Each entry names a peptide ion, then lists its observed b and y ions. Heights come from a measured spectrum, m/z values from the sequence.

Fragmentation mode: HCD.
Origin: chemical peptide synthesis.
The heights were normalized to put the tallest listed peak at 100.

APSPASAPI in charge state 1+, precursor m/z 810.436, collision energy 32
-----
169.097 ... 52 b2
229.155 ... 100 y2
256.129 ... 95 b3
300.192 ... 14 y3
353.182 ... 90 b4
387.224 ... 3 y4
424.219 ... 38 b5
511.251 ... 51 b6
555.314 ... 60 y6
582.288 ... 95 b7
642.346 ... 3 y7
679.341 ... 3 b8
739.398 ... 6 y8
-----

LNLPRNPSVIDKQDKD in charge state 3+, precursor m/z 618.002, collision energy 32
-----
134.045 ... 14 y1
189.087 ... 9 y3^2
228.134 ... 100 b2
262.140 ... 12 y2
317.164 ... 28 y5^2
341.218 ... 11 b3
354.711 ... 3 b6^2
374.677 ... 5 y6^2
377.167 ... 10 y3
431.219 ... 16 y7^2
446.754 ... 9 b8^2
480.753 ... 5 y8^2
505.225 ... 11 y4
572.796 ... 7 y10^2
633.320 ... 23 y5
708.415 ... 20 b6
748.347 ... 38 y6
756.394 ... 95 y13^2
795.934 ... 10 b14^2
812.936 ... 44 y14^2
861.431 ... 44 y7
869.958 ... 41 y15^2
892.500 ... 19 b8
960.500 ... 14 y8
991.568 ... 18 b9
1047.532 ... 4 y9
1219.679 ... 4 b11
-----

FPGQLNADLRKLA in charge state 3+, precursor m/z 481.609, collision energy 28
-----
203.139 ... 4 y2
245.128 ... 14 b2
300.713 ... 75 y5^2
302.150 ... 2 b3
331.234 ... 1 y3
358.227 ... 1 y6^2
393.745 ... 3 y7^2
430.208 ... 5 b4
450.767 ... 7 y8^2
487.335 ... 3 y4
507.309 ... 16 y9^2
543.293 ... 2 b5
571.338 ... 10 y10^2
599.849 ... 99 y11^2
620.844 ... 5 b11^2
648.375 ... 100 y12^2
657.336 ... 2 b6
677.385 ... 2 b12^2
715.446 ... 7 y6
786.483 ... 6 y7
843.400 ... 12 b8
900.526 ... 7 y8
1013.610 ... 3 y9
-----

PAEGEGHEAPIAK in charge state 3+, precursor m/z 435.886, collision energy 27
-----
147.113 ... 25 y1
169.097 ... 21 b2
214.647 ... 1 y4^2
218.150 ... 20 y2
298.140 ... 7 b3
331.234 ... 2 y3
339.646 ... 18 b7^2
355.161 ... 1 b4
383.216 ... 8 y7^2
404.167 ... 16 b8^2
411.727 ... 17 y8^2
428.287 ... 15 y4
439.686 ... 40 b9^2
476.248 ... 2 y9^2
484.204 ... 3 b5
488.212 ... 25 b10^2
499.324 ... 15 y5
504.759 ... 27 y10^2
541.225 ... 3 b6
544.754 ... 9 b11^2
569.280 ... 49 y11^2
580.273 ... 3 b12^2
604.799 ... 100 y12^2
628.366 ... 20 y6
678.284 ... 2 b7
765.425 ... 2 y7
807.327 ... 2 b8
822.447 ... 4 y8
878.364 ... 12 b9
1008.511 ... 3 y10
1088.501 ... 1 b11
-----

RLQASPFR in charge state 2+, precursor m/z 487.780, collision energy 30
-----
175.119 ... 100 y1
278.664 ... 10 b5^2
398.251 ... 3 b3
419.240 ... 8 y3
469.288 ... 18 b4
506.272 ... 3 y4
556.320 ... 62 b5
577.309 ... 12 y5
705.368 ... 25 y6
800.441 ... 62 b7
818.452 ... 45 y7
-----

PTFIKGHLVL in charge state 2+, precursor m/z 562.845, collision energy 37
-----
132.102 ... 16 y1
199.108 ... 100 b2
231.170 ... 34 y2
346.176 ... 41 b3
391.221 ... 11 b7^2
447.763 ... 33 b8^2
459.260 ... 11 b4
481.313 ... 14 y4
497.298 ... 9 b9^2
514.319 ... 3 y9^2
538.335 ... 13 y5
587.355 ... 3 b5
644.377 ... 3 b6
666.430 ... 34 y6
781.436 ... 29 b7
894.520 ... 13 b8
926.582 ... 14 y8
1027.630 ... 12 y9
-----

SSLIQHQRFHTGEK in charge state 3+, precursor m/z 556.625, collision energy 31
-----
147.113 ... 11 y1
175.071 ... 19 b2
276.155 ... 2 y2
286.145 ... 1 y5^2
288.155 ... 16 b3
333.177 ... 6 y3
401.239 ... 4 b4
434.225 ... 10 y4
437.730 ... 5 y7^2
475.762 ... 2 b8^2
501.759 ... 13 y8^2
529.298 ... 1 b5
549.296 ... 1 b9^2
570.289 ... 38 y9^2
571.283 ... 8 y5
634.318 ... 64 y10^2
666.357 ... 2 b6
668.349 ... 2 b11^2
690.860 ... 100 y11^2
696.860 ... 3 b12^2
718.352 ... 6 y6
747.402 ... 69 y12^2
761.381 ... 13 b13^2
790.918 ... 17 y13^2
794.416 ... 1 b7
874.453 ... 2 y7
1002.512 ... 3 y8
1139.570 ... 3 y9
-----

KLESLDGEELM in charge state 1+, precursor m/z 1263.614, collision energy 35
-----
150.058 ... 5 y1
242.186 ... 16 b2
263.142 ... 5 y2
371.229 ... 42 b3
392.185 ... 2 y3
458.261 ... 19 b4
571.345 ... 53 b5
686.372 ... 100 b6
743.393 ... 15 b7
872.436 ... 52 b8
1001.479 ... 68 b9
1114.563 ... 43 b10
-----

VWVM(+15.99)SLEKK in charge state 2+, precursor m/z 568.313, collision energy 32
-----
147.113 ... 13 y1
275.208 ... 22 y2
286.155 ... 85 b2
376.205 ... 2 y6^2
385.223 ... 9 b3
404.250 ... 6 y3
425.739 ... 15 y7^2
517.334 ... 4 y4
518.778 ... 54 y8^2
532.259 ... 3 b4
604.366 ... 19 y5
619.291 ... 1 b5
732.375 ... 1 b6
751.402 ... 41 y6
850.470 ... 100 y7
861.417 ... 4 b7
989.512 ... 1 b8
1036.550 ... 17 y8
-----